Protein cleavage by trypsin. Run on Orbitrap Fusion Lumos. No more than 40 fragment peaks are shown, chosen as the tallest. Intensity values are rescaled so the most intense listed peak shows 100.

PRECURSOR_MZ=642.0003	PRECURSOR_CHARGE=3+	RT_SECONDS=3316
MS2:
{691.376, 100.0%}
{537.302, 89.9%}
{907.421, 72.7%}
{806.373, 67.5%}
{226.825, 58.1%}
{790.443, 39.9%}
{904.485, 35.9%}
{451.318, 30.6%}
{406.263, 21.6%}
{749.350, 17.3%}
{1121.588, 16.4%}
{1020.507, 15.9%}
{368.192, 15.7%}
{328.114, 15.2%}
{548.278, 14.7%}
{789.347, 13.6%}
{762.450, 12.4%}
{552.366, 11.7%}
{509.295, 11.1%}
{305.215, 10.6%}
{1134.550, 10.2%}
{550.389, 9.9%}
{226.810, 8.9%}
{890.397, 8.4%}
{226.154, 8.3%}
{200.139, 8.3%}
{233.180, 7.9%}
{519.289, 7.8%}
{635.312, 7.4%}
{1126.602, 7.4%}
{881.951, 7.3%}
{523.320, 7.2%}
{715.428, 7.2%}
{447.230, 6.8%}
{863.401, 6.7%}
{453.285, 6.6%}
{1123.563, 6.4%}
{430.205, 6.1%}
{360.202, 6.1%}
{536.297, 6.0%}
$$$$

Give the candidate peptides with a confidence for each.
(tmtpro)-TMPGVNLTGNSTSGQR, 99%

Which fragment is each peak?
360.202 is y3, 447.230 is y4, 548.278 is y5, 635.312 is y6, 749.350 is y7, 806.373 is y8, 907.421 is y9, 1020.507 is y10, 1134.550 is y11, 406.263 is b1, 537.302 is b2, 691.376 is b4, 790.443 is b5, 904.485 is b6, 430.205 is y4-NH3, 789.347 is y8-NH3, 890.397 is y9-NH3, 519.289 is b2-H2O, 762.450 is a5, 368.192 is int. PGVN, 305.215 is whole tag

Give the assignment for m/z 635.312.
At m/z 635.312 the ion is y6, which denotes the last 6 residues (STSGQR), charge 1+.

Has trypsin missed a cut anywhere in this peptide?
No site was missed.

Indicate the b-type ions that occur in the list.
b1, b2, b4, b5 and b6.

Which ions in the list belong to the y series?
y3, y4, y5, y6, y7, y8, y9, y10 and y11.